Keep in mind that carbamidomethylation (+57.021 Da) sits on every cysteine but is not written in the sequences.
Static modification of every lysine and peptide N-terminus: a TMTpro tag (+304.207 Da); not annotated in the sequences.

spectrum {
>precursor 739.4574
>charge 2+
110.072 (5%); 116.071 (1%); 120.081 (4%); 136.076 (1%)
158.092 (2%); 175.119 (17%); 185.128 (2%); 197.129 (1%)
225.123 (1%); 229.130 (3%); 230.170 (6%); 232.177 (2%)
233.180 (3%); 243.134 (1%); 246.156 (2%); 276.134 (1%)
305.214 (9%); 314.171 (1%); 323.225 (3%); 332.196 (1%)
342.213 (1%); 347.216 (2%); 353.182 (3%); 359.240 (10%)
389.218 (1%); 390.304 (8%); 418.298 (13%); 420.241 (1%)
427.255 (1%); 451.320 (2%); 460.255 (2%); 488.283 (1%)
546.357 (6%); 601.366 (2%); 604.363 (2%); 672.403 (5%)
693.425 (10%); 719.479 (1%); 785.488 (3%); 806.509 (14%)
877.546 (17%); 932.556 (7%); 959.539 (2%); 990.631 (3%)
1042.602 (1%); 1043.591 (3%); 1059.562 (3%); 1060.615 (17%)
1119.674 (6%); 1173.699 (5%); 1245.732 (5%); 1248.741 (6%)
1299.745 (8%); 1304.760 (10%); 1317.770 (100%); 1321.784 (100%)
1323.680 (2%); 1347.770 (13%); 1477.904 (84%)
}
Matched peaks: 175.119 -> y1; 246.156 -> y2; 359.240 -> y3; 488.283 -> y4; 601.366 -> y5; 672.403 -> y6; 785.488 -> y7; 932.556 -> y8; 1060.615 -> y9; 418.298 -> b1; 546.357 -> b2; 693.425 -> b3; 806.509 -> b4; 877.546 -> b5; 990.631 -> b6; 1119.674 -> b7; 158.092 -> y1-17; 229.130 -> y2-17; 342.213 -> y3-17; 1042.602 -> y9-18; 1043.591 -> y9-17; 390.304 -> a1; 1477.904 -> precursor; 314.171 -> internal-AIE; 332.196 -> internal-FLA; 389.218 -> internal-QFL; 427.255 -> internal-LAIE; 460.255 -> internal-QFLA; 120.081 -> imm. F; 305.214 -> whole tag
Suggested sequence: IQFLAIEIAR - high, 99%
Modified residues: only the fixed ones; Chemical formula: C63[13C]7H117N15[15N]2O17; Calculated mass: 1476.8989 Da; Error: +0.9 ppm; Matched intensity: 47%; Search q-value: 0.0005; Protein's organism: Python bivittatus; Neutral mass: 1476.900 Da

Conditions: Sample from Python bivittatus. The sample: material: heart ventricle tissue; mixed: pooled feeding timepoints (TMT multiplex). The protein sample was treated with trypsin for digestion. Instrument for these spectra: Q Exactive HF-X. Processing: isotope clusters collapsed and converted to charge 1; other peaks left as measured.